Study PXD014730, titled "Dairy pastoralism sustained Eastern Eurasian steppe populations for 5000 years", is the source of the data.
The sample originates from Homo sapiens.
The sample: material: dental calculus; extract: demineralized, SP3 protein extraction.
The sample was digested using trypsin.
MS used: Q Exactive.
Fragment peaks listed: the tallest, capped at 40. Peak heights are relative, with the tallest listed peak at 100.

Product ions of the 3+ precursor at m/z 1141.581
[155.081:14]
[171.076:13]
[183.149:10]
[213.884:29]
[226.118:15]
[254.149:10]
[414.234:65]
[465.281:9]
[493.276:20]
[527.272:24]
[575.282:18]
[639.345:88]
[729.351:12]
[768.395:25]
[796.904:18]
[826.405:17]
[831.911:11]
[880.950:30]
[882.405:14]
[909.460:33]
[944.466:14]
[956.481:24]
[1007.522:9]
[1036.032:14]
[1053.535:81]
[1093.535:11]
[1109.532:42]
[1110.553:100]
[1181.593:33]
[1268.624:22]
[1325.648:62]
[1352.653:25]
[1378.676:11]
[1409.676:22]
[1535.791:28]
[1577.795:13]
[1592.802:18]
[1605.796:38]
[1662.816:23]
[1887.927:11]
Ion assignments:
- 1110.553: y12+
- 639.345: y7+
- 1053.535: y11+
- 414.234: y4+
- 1325.648: y15+
- 1109.532: b13+
- 1605.796: b19+
- 1181.593: y13+
- 909.460: y21++
- 880.950: y20++
- 1535.791: y17+
- 768.395: y17++
- 1352.653: b16+
- 956.481: y10+
- 527.272: y11++
- 1662.816: b20+
- 1409.676: b17+
- 1268.624: y14+
- 493.276: internal-PAGPIG
- 1592.802: y18+
- 796.904: y18++
- 826.405: y9-NH3+
- 226.118: internal-GPA
- 155.081: internal-GP
- 1036.032: y24++
- 944.466: b23++
- 171.076: internal-P[Oxidation]G
- 1577.795: a19+
- 1887.927: b23+
- 831.911: b20++
- 1093.535: y12-NH3+
- 254.149: internal-VGP
- 1007.522: y23++
Best match: VGAP[Oxidation]GPAGARGSDGSVGPVGPAGPIGSAGPP[Oxidation]GFPGAP[Oxidation]GPK
Assignment confidence: 35%